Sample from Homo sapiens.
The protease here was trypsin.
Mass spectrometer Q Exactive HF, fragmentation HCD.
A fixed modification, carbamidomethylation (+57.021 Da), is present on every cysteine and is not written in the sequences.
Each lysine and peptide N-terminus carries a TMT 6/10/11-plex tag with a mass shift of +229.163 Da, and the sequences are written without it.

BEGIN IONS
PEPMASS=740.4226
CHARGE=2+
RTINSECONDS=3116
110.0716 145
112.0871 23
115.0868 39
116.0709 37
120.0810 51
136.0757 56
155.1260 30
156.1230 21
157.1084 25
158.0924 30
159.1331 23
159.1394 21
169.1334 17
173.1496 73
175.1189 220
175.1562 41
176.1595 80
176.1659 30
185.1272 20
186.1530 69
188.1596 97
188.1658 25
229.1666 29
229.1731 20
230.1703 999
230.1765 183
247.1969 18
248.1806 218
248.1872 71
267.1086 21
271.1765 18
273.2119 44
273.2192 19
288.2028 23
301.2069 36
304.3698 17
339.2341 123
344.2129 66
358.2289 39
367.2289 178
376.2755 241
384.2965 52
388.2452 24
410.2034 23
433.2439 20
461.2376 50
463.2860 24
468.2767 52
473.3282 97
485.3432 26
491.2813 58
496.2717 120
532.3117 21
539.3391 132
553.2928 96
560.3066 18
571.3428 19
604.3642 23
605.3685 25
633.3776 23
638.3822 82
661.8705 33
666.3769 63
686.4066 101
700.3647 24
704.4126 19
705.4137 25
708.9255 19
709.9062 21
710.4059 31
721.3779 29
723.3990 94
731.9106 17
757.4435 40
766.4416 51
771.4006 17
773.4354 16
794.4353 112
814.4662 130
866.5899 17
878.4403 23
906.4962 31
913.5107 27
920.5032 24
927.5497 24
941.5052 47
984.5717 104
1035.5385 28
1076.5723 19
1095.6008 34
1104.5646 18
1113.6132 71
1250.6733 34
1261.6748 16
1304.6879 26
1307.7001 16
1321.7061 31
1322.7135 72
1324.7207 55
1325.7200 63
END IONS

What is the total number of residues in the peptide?
9 residues long.

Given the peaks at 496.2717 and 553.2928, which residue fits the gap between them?
The peaks are 57.0211 apart, matching glycine (G) with residue mass 57.0215.

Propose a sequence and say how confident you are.
1. HEGLGAFYK [99%]

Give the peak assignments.
Imm-H at 110.0716, Imm-F at 120.0810, Imm-Y at 136.0757, tag ion at 230.1703, a1 at 339.2341, b1 at 367.2289, y1 at 376.2755, a2 at 468.2767, b2 at 496.2717, y2 at 539.3391, b3 at 553.2928, a4 at 638.3822, b4 at 666.3769, y3 at 686.4066, b5 at 723.3990, precursor-NH3^2+ at 731.9106, y4 at 757.4435, a6 at 766.4416, b6 at 794.4353, y5 at 814.4662, a7 at 913.5107, y6 at 927.5497, b7 at 941.5052, y7 at 984.5717, a8 at 1076.5723, y8-H2O at 1095.6008, b8 at 1104.5646, y8 at 1113.6132

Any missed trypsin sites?
The peptide contains none.

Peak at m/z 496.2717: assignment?
Assignment for m/z 496.2717: b2, i.e. the first 2 residues (HE), charge 1+.

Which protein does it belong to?
Mitochondrial adenyl nucleotide antiporter SLC25A24 (SLC25A24, Q6NUK1), residues 337 to 345.